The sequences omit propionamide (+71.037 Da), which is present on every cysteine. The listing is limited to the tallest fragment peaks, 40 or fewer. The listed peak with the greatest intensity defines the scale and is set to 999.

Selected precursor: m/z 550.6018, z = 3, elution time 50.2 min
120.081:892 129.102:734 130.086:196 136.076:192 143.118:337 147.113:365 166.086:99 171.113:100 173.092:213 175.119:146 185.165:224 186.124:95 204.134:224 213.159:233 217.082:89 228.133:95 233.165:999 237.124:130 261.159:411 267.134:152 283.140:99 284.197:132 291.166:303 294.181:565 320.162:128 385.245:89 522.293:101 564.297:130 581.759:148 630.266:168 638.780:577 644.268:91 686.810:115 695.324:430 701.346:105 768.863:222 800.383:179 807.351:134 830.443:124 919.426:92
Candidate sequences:
#1 IFINNEW[+31.9898]HSSVSGK | probable
Elemental formula: C73H108N20O24
Calculated monoisotopic mass: 1648.7845 Da
Precursor mass error: -0.6 ppm
Matched intensity: 63%
Bonds covered: 9 of 13
Precursor neutral mass: 1648.784 Da
Assigned peaks:
120.081 892 Imm-F
129.102 734 y1-H2O
130.086 196 y1-NH3
136.076 192 ?
143.118 337 ?
147.113 365 y1
166.086 99 ?
171.113 100 ?
173.092 213 ?
175.119 146 ?
185.165 224 ?
186.124 95 y2-H2O
204.134 224 y2
213.159 233 ?
217.082 89 ?
228.133 95 int IN
233.165 999 a2
237.124 130 ?
261.159 411 b2
267.134 152 ?
283.140 99 ?
284.197 132 ?
291.166 303 y3
294.181 565 ?
320.162 128 ?
385.245 89 ?
522.293 101 ?
564.297 130 y6
581.759 148 y10²⁺
630.266 168 y11-NH3²⁺
638.780 577 y11²⁺
644.268 91 ?
686.810 115 y12-NH3²⁺
695.324 430 y12²⁺
701.346 105 ?
768.863 222 y13²⁺
800.383 179 ?
807.351 134 ?
830.443 124 ?
919.426 92 y8

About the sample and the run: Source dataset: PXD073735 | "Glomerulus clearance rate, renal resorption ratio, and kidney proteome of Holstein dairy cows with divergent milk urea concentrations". Derived from Bos taurus. The sample: strain: German Holstein; material: kidney cortex and medulla; medium: total mixed ration, 15% crude protein. Proteins were subjected to digestion with trypsin. For these measurements the instrument was Q Exactive HF.